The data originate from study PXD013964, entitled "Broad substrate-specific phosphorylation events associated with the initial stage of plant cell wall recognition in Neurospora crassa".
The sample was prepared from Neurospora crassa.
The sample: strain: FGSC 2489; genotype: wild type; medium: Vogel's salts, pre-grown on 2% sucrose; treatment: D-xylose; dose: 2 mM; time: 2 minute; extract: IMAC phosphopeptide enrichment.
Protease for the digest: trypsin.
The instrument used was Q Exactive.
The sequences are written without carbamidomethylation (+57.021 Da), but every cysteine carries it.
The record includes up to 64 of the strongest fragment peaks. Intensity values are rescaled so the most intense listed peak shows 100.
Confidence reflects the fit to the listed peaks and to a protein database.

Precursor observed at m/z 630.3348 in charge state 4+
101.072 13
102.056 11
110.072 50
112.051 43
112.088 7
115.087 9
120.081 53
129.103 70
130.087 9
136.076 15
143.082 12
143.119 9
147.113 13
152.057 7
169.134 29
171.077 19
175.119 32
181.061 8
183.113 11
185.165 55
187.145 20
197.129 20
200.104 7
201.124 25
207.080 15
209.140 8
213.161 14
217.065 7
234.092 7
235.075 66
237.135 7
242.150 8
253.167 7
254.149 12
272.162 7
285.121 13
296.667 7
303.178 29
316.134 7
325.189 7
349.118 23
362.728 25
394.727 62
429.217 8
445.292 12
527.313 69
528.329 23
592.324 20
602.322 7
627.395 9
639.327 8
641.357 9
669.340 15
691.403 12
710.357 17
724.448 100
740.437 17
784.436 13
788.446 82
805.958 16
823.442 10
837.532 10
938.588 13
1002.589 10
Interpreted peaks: y1 = 175.119; y4 = 445.292; y5 = 592.324; y5++ = 296.667; y7 = 788.446; y7++ = 394.727; y9 = 1002.589; b2 = 235.075; b3 = 349.118; y5-CH4SO = 528.329; y6-CH4SO = 627.395; y7-CH4SO = 724.448; y7-CH4SO++ = 362.728; y8-CH4SO = 837.532; b2-CH4SO = 171.077; b2-H2O = 217.065; b3-CH4SO = 285.121; a2 = 207.080; int AAV = 242.150; int AVT-H2O = 254.149; int AVT = 272.162; int PSM = 316.134; int PSMI = 429.217; imm Q = 101.072; imm E = 102.056; imm R-NH3 = 112.088
Call: M[+15.9949]SNPSMIKEIQAAVTIPVM[+15.9949]AKAR [90%]
Modifications: oxidation on M1 and oxidation on M19
Elemental formula: C107H188N30O33S3
Calculated monoisotopic mass: 2517.3117 Da
Error: -0.6 ppm
Backbone bonds with an ion: 7 of 22
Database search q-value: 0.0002
From protein: Probable pyridoxal 5'-phosphate synthase subunit pdx-1 (pdx-1, Q9C1K6)
Position in protein: 67-89
Order not fixed by the main ion series: M1-S2, P4-V14, T15-I16, P17-V18, A20-A22